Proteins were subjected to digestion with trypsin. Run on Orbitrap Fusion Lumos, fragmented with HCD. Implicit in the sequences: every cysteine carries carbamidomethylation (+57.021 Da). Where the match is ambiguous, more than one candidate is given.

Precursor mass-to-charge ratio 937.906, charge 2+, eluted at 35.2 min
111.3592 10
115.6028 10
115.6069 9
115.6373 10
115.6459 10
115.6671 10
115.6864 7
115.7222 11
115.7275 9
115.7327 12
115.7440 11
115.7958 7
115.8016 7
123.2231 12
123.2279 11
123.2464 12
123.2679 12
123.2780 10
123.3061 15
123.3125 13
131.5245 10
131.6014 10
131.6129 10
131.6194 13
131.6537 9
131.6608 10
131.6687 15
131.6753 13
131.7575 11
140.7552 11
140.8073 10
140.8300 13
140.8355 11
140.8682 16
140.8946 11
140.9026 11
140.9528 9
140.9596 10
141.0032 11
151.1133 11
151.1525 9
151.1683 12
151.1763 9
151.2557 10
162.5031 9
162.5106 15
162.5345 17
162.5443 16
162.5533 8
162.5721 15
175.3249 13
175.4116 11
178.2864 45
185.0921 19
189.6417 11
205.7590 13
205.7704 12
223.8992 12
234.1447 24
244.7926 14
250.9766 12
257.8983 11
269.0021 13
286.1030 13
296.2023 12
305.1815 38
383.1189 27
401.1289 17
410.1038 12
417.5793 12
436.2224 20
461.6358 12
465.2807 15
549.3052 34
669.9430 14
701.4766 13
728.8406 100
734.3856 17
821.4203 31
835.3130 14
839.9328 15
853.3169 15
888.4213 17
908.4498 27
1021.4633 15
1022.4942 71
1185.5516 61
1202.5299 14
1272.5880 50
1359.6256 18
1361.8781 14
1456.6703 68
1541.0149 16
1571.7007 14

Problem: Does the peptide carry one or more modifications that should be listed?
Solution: No reportable modification.

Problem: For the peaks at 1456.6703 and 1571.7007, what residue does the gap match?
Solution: The two peaks differ by 115.0304; this matches aspartate (D), residue mass 115.0269.

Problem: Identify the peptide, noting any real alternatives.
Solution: {"ESSDPSSYNSSGQLMASK": "99%"}

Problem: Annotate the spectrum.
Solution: 728.8406 (y(14) 2+); 1022.4942 (y(10)); 1456.6703 (y(14)); 1185.5516 (y(11)); 1272.5880 (y(12)); 305.1815 (y(3)); 549.3052 (y(5)); 821.4203 (y(8)); 908.4498 (y(9)); 234.1447 (y(2)); 436.2224 (y(4)); 185.0921 (PS internal); 1359.6256 (y(13)); 401.1289 (b(4)-H2O); 734.3856 (y(7)); 853.3169 (b(8)); 835.3130 (b(8)-H2O); 1571.7007 (y(15)); 286.1030 (b(3)-H2O)

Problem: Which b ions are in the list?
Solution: b8.

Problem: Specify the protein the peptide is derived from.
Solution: Proteinase-activated receptor 1 (F2R, P25116), residues 390 to 407.